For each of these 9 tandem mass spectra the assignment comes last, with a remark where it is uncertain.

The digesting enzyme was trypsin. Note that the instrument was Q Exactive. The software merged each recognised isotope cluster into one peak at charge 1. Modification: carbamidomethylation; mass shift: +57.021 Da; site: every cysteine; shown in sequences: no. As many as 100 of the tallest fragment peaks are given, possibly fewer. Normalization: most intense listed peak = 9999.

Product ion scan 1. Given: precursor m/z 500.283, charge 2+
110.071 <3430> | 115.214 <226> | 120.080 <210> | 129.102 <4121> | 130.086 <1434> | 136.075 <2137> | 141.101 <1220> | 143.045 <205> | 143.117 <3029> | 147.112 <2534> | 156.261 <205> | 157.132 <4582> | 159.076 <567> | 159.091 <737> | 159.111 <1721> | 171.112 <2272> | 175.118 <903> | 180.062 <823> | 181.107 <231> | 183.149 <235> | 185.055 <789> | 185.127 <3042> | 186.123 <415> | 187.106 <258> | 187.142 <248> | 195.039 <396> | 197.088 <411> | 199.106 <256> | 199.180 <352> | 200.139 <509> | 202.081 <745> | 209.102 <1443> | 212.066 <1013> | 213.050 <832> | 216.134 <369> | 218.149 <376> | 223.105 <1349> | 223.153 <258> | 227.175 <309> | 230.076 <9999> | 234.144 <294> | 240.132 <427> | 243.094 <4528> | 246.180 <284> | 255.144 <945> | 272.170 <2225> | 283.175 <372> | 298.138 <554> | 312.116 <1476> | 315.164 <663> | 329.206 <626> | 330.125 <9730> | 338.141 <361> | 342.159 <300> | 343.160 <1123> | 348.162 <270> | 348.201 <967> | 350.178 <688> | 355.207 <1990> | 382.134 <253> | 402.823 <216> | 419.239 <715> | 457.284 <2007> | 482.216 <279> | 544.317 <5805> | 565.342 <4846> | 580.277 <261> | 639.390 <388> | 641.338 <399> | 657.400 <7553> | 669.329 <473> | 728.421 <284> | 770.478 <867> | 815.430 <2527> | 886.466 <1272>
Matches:
1) DNILSGKPR, fairly high, 90%
Matched intensity: 33% | Residues whose order the peaks leave open: D1-N2, G6-K7
Fragment assignments:
- y1, 175.12
- a2, 202.08
- b2-18, 212.07
- b2-17, 213.05
- b2, 230.08
- y2-17, 255.14
- y2, 272.17
- GKP internal, 283.18
- a3, 315.16
- y6^2, 329.21
- b3, 343.16
- y4, 457.28
- y5, 544.32
- y6-18, 639.39
- y6, 657.40
- y7, 770.48

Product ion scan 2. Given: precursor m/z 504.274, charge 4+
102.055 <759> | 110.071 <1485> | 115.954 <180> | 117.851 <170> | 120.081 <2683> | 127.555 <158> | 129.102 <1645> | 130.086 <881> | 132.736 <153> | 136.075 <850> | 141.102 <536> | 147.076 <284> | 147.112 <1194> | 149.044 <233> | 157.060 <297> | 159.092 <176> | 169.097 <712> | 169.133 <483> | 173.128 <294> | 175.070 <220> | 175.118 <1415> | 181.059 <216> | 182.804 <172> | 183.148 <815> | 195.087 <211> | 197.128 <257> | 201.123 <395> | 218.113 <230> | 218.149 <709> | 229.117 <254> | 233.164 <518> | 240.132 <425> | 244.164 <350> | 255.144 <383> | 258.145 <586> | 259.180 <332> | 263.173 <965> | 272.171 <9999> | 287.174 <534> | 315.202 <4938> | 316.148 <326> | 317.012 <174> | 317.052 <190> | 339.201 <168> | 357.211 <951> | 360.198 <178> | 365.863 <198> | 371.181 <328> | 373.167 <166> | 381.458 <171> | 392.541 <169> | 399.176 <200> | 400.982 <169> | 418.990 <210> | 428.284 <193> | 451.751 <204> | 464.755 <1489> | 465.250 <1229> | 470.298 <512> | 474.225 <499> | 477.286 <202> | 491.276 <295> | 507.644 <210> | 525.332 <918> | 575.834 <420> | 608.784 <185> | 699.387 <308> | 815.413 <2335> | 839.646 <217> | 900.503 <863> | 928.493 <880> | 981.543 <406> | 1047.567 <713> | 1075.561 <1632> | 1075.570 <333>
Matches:
1) KEVIIGFGHPVYTVSDPR, fairly high, 90%
Matched intensity: 40% | Residues whose order the peaks leave open: K1-E2, I5-H9, V11-V14, S15-D16
Fragment assignments:
- imm. E, 102.06
- imm. H, 110.07
- imm. F, 120.08
- imm. Y, 136.08
- y1, 175.12
- b2-18, 240.13
- y2-17, 255.14
- b2, 258.15
- y2, 272.17
- b3-18, 339.20
- b3, 357.21
- b10^3, 360.20
- GFGH internal, 399.18
- b4, 470.30
- y4, 474.23
- b9^2, 491.28
- b9, 981.54

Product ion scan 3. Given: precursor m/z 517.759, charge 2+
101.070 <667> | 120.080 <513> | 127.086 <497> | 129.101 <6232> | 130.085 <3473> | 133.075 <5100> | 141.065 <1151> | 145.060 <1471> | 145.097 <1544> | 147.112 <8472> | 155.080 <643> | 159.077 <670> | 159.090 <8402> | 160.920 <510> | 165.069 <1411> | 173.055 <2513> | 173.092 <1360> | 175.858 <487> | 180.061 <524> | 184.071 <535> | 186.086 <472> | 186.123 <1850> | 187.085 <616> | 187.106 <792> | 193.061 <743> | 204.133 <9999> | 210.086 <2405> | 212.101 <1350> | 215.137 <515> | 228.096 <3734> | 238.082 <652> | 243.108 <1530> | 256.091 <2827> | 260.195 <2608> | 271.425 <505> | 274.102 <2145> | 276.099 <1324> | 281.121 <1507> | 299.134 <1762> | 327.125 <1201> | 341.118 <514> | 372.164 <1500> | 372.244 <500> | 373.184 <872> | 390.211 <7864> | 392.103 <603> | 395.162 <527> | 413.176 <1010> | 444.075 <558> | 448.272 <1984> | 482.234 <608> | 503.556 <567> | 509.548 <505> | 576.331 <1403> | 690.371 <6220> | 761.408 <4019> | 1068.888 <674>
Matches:
1) DGTANQSTIK, low, 60%
2) DGTANQSTLK, low, 40%
Leucine and isoleucine cannot be told apart here.
Fragment assignments (top candidate):
- imm. Q, 101.07
- y1-18, 129.10
- y1-17, 130.09
- a2, 145.06
- y1, 147.11
- b2, 173.06
- b3-18, 256.09
- y2, 260.20
- b3, 274.10
- b4-18, 327.13
- y4, 448.27
- y5, 576.33
- y6, 690.37
- y7, 761.41

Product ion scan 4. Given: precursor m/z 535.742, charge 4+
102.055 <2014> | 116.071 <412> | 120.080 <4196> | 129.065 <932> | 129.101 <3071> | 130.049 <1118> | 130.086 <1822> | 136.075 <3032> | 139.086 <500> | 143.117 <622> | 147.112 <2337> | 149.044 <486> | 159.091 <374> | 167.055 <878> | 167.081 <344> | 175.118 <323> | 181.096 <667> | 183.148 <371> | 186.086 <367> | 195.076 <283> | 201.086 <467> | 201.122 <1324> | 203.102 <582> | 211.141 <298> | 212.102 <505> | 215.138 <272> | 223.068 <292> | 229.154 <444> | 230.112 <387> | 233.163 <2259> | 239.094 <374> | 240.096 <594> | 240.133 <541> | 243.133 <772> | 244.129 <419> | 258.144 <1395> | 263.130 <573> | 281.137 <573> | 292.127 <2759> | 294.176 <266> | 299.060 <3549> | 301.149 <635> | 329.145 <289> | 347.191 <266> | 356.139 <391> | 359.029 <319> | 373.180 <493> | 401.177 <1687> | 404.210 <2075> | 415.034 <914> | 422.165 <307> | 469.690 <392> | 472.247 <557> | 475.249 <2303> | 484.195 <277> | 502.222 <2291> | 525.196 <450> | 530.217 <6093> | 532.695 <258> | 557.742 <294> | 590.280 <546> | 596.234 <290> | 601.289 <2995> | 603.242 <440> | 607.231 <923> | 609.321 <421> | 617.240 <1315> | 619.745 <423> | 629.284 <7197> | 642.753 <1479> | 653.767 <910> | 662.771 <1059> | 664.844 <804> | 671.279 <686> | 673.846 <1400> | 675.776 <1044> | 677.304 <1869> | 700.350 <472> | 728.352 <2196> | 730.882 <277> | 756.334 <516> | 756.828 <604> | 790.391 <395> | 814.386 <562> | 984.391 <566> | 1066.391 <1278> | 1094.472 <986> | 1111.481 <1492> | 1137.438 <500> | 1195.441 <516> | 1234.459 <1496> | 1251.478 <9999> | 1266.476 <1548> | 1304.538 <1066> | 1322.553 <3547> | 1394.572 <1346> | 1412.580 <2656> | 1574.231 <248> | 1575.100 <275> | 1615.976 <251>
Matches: not identified

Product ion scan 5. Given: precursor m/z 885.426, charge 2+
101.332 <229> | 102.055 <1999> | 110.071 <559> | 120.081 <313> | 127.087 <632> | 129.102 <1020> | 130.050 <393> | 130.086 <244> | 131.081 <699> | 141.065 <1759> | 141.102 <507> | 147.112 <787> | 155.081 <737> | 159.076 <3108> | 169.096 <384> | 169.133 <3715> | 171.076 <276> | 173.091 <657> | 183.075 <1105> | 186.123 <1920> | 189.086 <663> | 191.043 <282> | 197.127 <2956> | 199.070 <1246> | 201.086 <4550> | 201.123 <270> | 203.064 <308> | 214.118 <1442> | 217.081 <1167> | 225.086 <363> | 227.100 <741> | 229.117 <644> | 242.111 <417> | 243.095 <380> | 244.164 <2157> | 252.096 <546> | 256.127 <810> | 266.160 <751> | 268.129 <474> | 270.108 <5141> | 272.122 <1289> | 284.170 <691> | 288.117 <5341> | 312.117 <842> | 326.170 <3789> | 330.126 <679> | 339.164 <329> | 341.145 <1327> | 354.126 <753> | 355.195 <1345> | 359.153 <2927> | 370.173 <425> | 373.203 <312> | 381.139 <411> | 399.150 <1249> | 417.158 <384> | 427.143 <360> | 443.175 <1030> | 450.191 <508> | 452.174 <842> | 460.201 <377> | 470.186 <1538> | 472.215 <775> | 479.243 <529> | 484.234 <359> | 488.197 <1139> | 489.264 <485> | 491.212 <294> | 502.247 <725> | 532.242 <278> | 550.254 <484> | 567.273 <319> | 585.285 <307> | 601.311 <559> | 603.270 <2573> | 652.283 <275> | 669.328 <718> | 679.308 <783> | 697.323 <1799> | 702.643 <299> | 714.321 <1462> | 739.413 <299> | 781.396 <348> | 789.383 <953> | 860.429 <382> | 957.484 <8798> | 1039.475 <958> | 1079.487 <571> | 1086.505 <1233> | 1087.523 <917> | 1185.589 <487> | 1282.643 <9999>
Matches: no reliable match

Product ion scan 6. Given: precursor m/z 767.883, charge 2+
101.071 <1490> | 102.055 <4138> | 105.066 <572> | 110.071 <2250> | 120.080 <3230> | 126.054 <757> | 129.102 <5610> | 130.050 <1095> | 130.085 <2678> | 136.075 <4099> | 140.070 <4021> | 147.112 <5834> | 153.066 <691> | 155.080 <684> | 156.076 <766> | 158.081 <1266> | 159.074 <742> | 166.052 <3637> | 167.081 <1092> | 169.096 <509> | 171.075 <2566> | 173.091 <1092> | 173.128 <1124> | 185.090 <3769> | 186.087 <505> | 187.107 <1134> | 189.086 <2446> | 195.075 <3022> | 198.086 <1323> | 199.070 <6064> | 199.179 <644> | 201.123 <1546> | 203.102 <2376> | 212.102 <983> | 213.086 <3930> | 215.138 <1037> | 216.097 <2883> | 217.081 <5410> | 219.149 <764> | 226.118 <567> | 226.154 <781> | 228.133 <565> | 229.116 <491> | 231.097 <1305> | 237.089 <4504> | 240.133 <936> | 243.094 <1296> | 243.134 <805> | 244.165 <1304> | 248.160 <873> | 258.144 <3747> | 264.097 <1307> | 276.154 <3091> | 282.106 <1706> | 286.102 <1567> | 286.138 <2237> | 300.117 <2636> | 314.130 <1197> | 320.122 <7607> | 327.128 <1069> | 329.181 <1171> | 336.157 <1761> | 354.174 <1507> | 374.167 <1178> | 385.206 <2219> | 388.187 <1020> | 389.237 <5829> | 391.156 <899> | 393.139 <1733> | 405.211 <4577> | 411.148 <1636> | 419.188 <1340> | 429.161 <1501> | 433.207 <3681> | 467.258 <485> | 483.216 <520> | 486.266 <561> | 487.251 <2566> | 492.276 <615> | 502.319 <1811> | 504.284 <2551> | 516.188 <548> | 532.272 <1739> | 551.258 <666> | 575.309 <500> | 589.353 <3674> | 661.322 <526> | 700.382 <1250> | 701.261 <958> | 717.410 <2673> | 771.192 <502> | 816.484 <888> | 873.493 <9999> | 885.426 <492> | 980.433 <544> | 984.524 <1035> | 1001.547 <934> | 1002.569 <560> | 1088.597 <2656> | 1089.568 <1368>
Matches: none found

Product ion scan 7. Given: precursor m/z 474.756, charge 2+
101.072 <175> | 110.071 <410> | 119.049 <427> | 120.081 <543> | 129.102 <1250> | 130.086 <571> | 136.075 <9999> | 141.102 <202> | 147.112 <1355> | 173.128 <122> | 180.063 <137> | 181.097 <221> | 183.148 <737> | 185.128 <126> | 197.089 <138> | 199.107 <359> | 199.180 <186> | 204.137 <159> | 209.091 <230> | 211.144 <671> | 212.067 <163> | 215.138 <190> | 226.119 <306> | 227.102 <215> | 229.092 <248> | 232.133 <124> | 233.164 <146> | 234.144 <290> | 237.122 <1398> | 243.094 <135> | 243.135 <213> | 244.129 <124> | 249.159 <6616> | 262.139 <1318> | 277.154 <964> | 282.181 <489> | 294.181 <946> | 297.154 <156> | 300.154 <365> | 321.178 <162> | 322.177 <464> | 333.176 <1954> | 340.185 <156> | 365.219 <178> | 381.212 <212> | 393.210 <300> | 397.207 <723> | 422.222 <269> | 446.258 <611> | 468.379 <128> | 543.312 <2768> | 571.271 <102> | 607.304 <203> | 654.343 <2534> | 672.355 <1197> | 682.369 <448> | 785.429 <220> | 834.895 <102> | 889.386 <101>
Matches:
1) YIEPLADK, high, 99%
Matched intensity: 80% | Residues whose order the peaks leave open: Y1-I2
Fragment assignments:
- y1-18, 129.10
- y1-17, 130.09
- imm. Y, 136.08
- y1, 147.11
- PL-28 internal, 183.15
- LA internal, 185.13
- EP-28 internal, 199.11
- EP-18 internal, 209.09
- PL internal, 211.14
- IE-28 internal, 215.14
- EP internal, 227.10
- IE internal, 243.14
- y2-18, 244.13
- a2, 249.16
- y2, 262.14
- b2, 277.15
- PLA internal, 282.18
- LAD internal, 300.15
- IEP-18 internal, 322.18
- y3, 333.18
- IEP internal, 340.19
- PLAD internal, 397.21
- y4, 446.26
- y5, 543.31
- y6-18, 654.34
- y6, 672.36

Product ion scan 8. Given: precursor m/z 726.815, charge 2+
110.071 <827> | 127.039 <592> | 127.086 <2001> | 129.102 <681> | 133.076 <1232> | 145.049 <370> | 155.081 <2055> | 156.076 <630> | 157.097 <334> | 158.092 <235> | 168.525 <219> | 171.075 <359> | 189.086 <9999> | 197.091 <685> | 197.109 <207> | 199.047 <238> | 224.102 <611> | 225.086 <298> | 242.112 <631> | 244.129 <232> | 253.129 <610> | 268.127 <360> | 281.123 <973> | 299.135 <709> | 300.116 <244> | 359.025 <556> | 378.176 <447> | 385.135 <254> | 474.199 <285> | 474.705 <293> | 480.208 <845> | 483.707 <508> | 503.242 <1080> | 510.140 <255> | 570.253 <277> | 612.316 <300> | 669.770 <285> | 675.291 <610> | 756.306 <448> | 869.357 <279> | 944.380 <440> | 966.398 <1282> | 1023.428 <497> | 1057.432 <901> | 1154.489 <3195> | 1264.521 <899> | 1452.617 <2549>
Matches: unidentified

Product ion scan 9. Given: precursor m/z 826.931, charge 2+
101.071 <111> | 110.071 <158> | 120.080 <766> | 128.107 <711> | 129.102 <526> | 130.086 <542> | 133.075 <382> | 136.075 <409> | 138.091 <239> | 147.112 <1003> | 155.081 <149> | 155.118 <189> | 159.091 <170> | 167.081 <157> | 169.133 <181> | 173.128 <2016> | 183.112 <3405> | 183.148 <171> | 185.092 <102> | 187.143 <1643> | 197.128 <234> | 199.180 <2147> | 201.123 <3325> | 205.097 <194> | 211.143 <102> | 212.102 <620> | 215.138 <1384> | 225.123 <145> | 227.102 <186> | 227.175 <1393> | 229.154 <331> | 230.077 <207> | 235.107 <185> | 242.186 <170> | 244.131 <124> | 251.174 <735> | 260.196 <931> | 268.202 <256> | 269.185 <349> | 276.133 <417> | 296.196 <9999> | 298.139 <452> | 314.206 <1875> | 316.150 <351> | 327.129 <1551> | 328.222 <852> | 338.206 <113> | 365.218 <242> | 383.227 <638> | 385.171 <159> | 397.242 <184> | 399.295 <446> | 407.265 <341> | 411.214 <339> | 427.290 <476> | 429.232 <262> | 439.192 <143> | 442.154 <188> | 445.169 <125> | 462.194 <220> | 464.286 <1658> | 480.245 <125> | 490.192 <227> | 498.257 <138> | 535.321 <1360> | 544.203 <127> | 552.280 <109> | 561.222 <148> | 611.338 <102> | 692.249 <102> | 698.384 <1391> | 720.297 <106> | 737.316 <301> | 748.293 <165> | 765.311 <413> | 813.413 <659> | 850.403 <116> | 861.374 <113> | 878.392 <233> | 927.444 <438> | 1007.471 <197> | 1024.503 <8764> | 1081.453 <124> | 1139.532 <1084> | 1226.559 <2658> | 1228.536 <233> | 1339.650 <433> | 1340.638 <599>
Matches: no peptide assigned